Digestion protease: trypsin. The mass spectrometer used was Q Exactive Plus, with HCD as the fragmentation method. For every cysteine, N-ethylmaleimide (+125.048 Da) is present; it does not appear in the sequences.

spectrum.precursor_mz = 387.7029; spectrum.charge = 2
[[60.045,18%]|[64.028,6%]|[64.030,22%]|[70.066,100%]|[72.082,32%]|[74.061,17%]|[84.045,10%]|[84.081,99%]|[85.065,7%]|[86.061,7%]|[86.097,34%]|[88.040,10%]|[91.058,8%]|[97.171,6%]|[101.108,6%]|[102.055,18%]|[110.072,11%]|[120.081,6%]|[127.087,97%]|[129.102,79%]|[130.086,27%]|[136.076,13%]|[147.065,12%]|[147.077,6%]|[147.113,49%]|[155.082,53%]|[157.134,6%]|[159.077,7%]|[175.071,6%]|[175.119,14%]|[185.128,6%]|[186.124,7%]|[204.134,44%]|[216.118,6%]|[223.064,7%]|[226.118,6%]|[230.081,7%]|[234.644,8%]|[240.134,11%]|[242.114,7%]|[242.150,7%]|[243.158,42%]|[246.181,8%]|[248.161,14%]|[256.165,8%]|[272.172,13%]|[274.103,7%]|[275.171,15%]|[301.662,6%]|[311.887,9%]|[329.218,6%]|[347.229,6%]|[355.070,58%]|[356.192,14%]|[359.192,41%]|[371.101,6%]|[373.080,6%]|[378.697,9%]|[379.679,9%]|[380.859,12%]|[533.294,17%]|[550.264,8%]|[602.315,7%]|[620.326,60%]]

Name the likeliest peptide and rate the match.
GPSGEVTK (prob. 99%)

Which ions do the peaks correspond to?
[(70.066, "immonium P"), (84.081, "immonium K-NH3"), (127.087, "a2"), (129.102, "y1-H2O"), (620.326, "y6"), (155.082, "b2"), (147.113, "y1"), (359.192, "y7++"), (72.082, "immonium V"), (130.086, "y1-NH3"), (60.045, "immonium S"), (102.055, "immonium E"), (74.061, "immonium T"), (533.294, "y5"), (248.161, "y2"), (84.045, "immonium E-H2O"), (378.697, "p-H2O++"), (274.103, "SGE internal"), (242.114, "b3"), (602.315, "y6-H2O"), (329.218, "y3-H2O"), (101.108, "immonium K"), (301.662, "y6-H2O++"), (347.229, "y3")]